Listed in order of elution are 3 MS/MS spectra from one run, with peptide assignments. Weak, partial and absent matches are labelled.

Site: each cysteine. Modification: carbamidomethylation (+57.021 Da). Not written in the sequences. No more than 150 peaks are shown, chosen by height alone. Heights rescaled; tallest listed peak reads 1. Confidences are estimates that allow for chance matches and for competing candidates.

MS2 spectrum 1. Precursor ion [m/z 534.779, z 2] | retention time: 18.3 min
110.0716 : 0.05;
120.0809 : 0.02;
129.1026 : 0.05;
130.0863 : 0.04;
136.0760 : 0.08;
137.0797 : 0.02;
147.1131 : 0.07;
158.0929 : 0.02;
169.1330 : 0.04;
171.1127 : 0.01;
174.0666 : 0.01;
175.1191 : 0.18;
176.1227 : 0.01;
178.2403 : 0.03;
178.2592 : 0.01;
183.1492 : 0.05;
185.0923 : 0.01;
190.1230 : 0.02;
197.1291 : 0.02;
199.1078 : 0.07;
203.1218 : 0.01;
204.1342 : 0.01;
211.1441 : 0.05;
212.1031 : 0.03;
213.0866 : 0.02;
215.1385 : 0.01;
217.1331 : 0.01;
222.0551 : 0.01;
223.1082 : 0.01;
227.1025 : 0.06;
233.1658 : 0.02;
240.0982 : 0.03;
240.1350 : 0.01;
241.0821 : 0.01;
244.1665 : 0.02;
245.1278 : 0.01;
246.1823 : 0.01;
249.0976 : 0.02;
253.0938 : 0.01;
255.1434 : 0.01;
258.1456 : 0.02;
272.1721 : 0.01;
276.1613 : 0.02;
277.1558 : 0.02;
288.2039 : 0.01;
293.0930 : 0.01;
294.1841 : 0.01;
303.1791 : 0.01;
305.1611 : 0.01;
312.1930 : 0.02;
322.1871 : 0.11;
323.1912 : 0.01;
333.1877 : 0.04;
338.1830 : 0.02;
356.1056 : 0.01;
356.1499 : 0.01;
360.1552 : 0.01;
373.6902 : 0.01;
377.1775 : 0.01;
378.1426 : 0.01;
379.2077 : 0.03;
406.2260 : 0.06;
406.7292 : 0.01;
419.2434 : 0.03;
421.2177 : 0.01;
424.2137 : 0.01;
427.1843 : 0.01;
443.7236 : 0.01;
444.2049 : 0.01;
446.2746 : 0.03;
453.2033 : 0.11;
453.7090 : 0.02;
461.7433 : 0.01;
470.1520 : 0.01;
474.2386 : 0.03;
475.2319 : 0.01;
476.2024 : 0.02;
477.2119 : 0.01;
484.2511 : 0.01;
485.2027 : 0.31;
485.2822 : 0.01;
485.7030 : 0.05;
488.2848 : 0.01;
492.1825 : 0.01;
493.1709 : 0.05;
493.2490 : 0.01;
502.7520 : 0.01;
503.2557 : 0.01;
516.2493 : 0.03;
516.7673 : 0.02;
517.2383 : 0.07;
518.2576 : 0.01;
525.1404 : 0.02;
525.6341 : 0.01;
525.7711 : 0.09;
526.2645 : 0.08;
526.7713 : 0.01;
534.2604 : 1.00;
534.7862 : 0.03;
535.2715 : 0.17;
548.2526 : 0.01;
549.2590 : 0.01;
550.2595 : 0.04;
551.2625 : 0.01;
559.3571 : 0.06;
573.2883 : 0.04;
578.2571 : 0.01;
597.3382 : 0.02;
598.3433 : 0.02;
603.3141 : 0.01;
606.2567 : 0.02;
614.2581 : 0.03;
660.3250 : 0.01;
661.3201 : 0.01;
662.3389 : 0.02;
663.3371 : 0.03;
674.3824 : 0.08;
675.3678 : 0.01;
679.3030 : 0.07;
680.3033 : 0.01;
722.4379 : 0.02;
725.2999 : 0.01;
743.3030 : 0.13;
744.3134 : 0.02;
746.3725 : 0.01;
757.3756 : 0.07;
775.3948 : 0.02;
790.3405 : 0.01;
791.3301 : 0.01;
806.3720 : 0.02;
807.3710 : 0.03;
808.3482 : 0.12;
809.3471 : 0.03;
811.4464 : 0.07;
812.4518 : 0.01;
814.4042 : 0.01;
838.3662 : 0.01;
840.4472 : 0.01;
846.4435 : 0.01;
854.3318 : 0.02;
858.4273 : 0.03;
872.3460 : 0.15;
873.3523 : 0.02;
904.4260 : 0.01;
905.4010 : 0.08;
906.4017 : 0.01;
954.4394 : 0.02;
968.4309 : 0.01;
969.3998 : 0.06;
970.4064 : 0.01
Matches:
  QEHDLLGTR, probability 0.90
Fragment assignments:
ion	m/z
y1	175.1191
y3	333.1877
y4	446.2746
y5	559.3571
y6	674.3824
y7	811.4464
y7²⁺	406.2260
y1-NH3	158.0929
y8-H2O²⁺	461.7433
b2-H2O	240.0982
b2-NH3	241.0821
b3-NH3	378.1426
b4-H2O	492.1825
b4-NH3	493.1709
b5-NH3	606.2567
precursor-H2O²⁺	525.7711
precursor-NH3²⁺	526.2645
immonium H	110.0716
y1 iso1	176.1227
y7²⁺ iso1	406.7292
precursor-NH3²⁺ iso1	526.7713
y7 iso1	812.4518
Probably mixed in: VPEEEM(ox)YR, charge 2, m/z 534.74; its peaks: b2 197.1291, y2 338.1830, y4 614.2581, y5 743.3030, y6 872.3460, y7 969.3998

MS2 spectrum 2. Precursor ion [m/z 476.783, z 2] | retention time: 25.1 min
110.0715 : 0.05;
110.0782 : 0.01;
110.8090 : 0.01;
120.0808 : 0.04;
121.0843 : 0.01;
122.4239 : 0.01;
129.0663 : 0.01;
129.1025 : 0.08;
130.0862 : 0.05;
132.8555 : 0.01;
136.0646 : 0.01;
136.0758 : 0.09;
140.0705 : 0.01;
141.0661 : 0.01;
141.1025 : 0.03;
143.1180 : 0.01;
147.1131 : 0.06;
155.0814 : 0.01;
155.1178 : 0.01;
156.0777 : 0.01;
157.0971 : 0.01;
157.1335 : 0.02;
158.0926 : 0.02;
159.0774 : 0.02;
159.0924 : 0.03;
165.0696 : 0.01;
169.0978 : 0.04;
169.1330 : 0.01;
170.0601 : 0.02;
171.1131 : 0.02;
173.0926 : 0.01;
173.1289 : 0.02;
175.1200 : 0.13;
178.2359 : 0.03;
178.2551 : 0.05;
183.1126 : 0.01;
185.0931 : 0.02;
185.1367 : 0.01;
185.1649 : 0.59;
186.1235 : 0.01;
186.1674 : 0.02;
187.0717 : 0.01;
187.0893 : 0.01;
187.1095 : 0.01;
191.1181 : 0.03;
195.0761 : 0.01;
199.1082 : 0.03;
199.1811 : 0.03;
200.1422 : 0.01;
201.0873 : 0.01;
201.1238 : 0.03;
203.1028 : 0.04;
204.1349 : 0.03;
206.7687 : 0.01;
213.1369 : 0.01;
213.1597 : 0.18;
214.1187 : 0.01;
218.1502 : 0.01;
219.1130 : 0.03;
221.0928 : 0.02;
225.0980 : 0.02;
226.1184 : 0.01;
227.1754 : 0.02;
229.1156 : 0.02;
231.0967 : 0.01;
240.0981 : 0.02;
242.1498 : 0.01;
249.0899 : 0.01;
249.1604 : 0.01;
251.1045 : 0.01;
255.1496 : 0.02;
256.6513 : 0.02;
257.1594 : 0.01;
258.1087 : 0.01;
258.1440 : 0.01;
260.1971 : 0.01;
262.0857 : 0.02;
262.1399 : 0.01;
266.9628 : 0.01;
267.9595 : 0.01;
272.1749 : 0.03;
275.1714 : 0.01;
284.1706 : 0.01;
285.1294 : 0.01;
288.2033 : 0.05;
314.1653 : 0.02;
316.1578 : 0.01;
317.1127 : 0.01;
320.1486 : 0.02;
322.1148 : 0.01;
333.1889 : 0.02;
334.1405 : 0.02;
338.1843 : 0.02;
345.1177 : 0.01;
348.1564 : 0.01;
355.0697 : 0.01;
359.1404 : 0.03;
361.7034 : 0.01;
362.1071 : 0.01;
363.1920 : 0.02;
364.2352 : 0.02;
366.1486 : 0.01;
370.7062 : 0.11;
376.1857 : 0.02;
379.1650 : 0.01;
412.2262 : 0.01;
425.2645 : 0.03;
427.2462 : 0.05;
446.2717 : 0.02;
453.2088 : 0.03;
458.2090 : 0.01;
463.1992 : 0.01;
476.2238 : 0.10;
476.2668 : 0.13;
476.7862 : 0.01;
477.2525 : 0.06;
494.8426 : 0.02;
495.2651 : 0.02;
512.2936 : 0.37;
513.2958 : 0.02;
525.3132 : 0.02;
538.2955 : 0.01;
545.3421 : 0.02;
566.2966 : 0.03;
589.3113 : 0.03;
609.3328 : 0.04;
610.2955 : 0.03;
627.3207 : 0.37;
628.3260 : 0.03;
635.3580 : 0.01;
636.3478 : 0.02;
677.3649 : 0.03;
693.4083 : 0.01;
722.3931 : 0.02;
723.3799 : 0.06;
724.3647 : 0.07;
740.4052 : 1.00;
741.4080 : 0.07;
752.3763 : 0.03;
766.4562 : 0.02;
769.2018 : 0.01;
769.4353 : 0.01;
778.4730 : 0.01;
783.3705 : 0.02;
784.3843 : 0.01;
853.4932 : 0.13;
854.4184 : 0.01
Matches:
  VILDSHLR, probability 0.98
Fragment assignments:
ion	m/z
y1	175.1200
y2	288.2033
y3	425.2645
y4	512.2936
y4²⁺	256.6513
y5	627.3207
y5²⁺	314.1653
y6	740.4052
y6²⁺	370.7062
y7	853.4932
y7²⁺	427.2462
b2	213.1597
b6²⁺	333.1889
y1-NH3	158.0926
y4-NH3	495.2651
y5-NH3	610.2955
y6-H2O	722.3931
y6-NH3	723.3799
y6-H2O²⁺	361.7034
a2	185.1649
precursor²⁺	476.7862
internal-IL-CO	199.1811
internal-SH	225.0980
internal-IL	227.1754
internal-SHL	338.1843
internal-LDSH	453.2088
immonium H	110.0715
a2 iso1	186.1674
y4 iso1	513.2958
y5 iso1	628.3260
y6 iso1	741.4080

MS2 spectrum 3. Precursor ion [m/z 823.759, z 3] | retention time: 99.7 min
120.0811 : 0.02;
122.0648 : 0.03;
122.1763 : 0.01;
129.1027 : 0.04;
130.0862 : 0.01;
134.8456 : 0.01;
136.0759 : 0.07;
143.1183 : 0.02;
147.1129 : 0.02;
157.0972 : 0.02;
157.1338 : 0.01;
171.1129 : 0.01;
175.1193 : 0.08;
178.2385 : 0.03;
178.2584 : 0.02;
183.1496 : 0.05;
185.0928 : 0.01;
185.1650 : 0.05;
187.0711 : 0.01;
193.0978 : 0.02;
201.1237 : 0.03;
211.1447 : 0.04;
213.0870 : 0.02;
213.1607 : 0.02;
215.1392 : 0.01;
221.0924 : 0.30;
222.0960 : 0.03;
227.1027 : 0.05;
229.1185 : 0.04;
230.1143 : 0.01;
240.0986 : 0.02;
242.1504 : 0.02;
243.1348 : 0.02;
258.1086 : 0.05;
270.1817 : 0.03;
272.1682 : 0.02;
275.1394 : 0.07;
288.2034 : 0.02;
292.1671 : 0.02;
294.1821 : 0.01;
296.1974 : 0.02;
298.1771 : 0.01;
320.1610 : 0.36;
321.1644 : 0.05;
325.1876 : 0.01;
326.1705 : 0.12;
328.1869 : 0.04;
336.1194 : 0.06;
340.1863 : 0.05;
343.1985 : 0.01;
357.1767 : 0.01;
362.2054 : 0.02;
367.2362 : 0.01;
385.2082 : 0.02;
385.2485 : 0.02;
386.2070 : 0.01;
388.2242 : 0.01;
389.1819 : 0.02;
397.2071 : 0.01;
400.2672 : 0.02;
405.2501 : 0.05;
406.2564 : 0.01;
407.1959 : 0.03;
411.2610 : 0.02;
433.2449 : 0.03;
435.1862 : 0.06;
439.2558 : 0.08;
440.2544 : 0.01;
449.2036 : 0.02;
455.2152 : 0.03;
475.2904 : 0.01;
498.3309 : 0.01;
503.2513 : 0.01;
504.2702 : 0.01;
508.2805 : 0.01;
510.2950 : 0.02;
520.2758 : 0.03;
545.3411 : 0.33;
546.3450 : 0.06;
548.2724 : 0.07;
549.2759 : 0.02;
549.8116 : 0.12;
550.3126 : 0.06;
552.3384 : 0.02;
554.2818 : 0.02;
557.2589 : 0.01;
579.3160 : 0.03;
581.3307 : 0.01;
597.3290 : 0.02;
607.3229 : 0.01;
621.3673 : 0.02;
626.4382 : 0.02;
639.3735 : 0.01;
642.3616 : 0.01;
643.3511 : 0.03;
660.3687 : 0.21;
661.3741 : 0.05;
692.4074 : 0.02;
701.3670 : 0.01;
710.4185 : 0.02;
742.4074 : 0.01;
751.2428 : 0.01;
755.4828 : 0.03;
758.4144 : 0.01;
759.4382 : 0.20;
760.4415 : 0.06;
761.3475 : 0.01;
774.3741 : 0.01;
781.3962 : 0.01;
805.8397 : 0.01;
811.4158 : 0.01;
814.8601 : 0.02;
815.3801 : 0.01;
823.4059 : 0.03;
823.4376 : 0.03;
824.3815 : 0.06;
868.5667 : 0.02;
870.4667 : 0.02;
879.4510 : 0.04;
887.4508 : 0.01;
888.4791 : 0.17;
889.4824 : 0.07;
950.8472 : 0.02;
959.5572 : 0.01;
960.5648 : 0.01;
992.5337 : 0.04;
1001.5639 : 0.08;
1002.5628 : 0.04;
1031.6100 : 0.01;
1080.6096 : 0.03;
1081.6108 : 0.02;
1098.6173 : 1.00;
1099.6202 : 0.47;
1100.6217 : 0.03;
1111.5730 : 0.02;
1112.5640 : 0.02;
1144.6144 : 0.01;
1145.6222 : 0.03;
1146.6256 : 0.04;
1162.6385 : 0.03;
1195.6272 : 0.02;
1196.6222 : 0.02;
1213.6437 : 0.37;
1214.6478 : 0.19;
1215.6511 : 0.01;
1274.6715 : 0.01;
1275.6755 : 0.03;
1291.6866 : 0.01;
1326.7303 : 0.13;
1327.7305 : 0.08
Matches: unknown
Some peaks fit a peptide that may have been co-isolated: YGVIDPLEVDGSLIR, charge 2, m/z 823.44; its peaks: y1 175.1193, b2 221.0924, y2 288.2034, b3 320.1610, b4 433.2449, y5 545.3411, b5 548.2724, y6 660.3687, y7 759.4382, b8 887.4508, y8 888.4791, y9 1001.5639, y10 1098.6173, y11 1213.6437, y12 1326.7303

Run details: Species: Moorella thermoacetica ATCC 39073. Proteomics of the Moorella thermoacetica-CdS photosynthetic biohybrid system, aiming to clarify electron transport, CO2 fixation and energy production. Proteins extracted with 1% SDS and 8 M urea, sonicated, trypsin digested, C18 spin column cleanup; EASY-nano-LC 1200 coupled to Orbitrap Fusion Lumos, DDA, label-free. Sample conditions: strain: ATCC 39073. Enzyme: trypsin. Precursors were fragmented using HCD; instrument: Orbitrap Fusion Lumos.